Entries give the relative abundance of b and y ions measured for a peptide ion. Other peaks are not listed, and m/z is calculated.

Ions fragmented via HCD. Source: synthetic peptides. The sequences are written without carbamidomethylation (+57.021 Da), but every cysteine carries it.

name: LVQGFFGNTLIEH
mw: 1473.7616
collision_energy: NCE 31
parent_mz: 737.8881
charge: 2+
MZ: [156.08, 213.16, 285.12, 341.22, 398.20, 465.74, 511.29, 539.27, 545.31, 612.34, 631.81, 726.38, 783.40, 930.47, 964.49, 1077.54, 1134.56, 1262.62, 1361.68]
RelativeIntensity: [73, 62, 52, 25, 49, 6, 22, 5, 6, 23, 11, 21, 100, 90, 2, 31, 92, 15, 3]
annotation: ["y1", "b2", "y2", "b3", "y3", "y8²⁺", "y4", "y9²⁺", "b5", "y5", "y11²⁺", "y6", "y7", "y8", "b9", "y9", "y10", "y11", "y12"]

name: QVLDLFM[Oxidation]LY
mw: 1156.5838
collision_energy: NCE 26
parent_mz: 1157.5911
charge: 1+
MZ: [228.13, 295.17, 341.22, 442.20, 456.25, 569.33, 589.27, 702.35, 716.40, 817.38, 863.43, 930.46, 976.52, 1029.53]
RelativeIntensity: [12, 3, 11, 49, 60, 65, 47, 17, 67, 13, 100, 25, 73, 1]
annotation: ["b2", "y2", "b3", "y3", "b4", "b5", "y4", "y5", "b6", "y6", "b7", "y7", "b8", "y8"]

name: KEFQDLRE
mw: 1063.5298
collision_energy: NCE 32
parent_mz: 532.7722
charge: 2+
MZ: [258.14, 304.16, 404.20, 405.21, 417.25, 459.25, 532.27, 533.27, 648.30, 660.33, 761.38, 807.40, 936.44]
RelativeIntensity: [8, 4, 1, 4, 72, 4, 59, 74, 16, 25, 2, 100, 84]
annotation: ["b2", "y2", "y6²⁺", "b3", "y3", "b7²⁺", "y4", "b4", "b5", "y5", "b6", "y6", "y7"]